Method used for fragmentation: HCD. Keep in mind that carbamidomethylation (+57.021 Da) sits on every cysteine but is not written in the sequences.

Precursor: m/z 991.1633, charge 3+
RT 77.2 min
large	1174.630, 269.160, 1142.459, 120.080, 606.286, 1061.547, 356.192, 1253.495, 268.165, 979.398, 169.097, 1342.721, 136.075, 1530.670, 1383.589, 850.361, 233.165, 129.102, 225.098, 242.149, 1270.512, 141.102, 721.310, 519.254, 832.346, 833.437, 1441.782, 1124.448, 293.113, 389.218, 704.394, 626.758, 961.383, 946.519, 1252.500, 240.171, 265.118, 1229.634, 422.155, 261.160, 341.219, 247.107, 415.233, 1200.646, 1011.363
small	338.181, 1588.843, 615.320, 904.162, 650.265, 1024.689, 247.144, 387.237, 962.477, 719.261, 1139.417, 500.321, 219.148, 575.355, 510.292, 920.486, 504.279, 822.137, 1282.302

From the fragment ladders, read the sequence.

Precursor: m/z 991.1633; charge: 3+; neutral mass: 2970.468 Da.

We read the y series from the C-terminus, starting from water plus a proton (19.018):
y2 269.160: +250.142 = a gap (could be H + L/I, in either order)
y3 356.192: +87.032 = S
y4 519.254: +163.062 = Y
y5 606.286: +87.032 = S
y6 721.310: +115.024 = D
y7 850.361: +129.051 = E
y8 979.398: +129.037 = E
y9 1142.459: +163.061 = Y
y10 1270.512: +128.053 = Q
y11 1383.589: +113.077 = L/I
y12 1530.670: +147.081 = F
From the last y ion to the intact peptide (MH+): 1440.81 = residues left unassigned

The b series is read from the N-terminus and starts from a proton (1.007):
b(n) 575.355: +574.348 = residues left unassigned
b(n) 704.394: +129.039 = E
b(n) 833.437: +129.043 = E
b(n) 946.519: +113.082 = L/I
b(n) 1061.547: +115.028 = D
b(n) 1174.630: +113.083 = L/I
b(n) 1342.721: +168.091 = a gap (could be A + P, in either order)
b(n) 1441.782: +99.061 = V
b(n) 1588.843: +147.061 = F

From these steps alone: {574.348}EELDL{168.091}VFLQYEEDSYS{250.142}. L stands for leucine or isoleucine, which have the same mass.

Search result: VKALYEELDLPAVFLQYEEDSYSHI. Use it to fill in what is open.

VKALY weighs 574.348, for the gap of 574.348.
PA weighs 168.090, for the gap of 168.091.
HI weighs 250.143, for the gap of 250.142.
Its calculated mass is 2970.454 Da, and the precursor gives 2970.468.

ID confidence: confident, 98%
Peaks accounted for: 120.080 [immonium F], 136.075 [immonium Y], 141.102 [b(3)-H2O^2], 169.097 [internal PA], 219.148 [internal VF-CO], 225.098 [internal SH], 233.165 [internal FL-CO], 242.149 [internal LQ], 247.144 [internal VF], 261.160 [internal FL], 265.118 [internal YE-CO], 268.165 [internal PAV], 269.160 [y(2)], 293.113 [internal YE], 338.181 [y(3)-H2O], 356.192 [y(3)], 389.218 [internal FLQ], 415.233 [internal PAVF], 422.155 [internal YEE], 519.254 [y(4)], 575.355 [b(5)], 606.286 [y(5)], 626.758 [y(10)-H2O^2], 704.394 [b(6)], 721.310 [y(6)], 832.346 [y(7)-H2O], 833.437 [b(7)], 850.361 [y(7)], 946.519 [b(8)], 961.383 [y(8)-H2O], 979.398 [y(8)], 1061.547 [b(9)], 1124.448 [y(9)-H2O], 1142.459 [y(9)], 1174.630 [b(10)], 1252.500 [y(10)-H2O], 1253.495 [y(10)-NH3], 1270.512 [y(10)], 1342.721 [b(12)], 1383.589 [y(11)], 1441.782 [b(13)], 1530.670 [y(12)], 1588.843 [b(14)]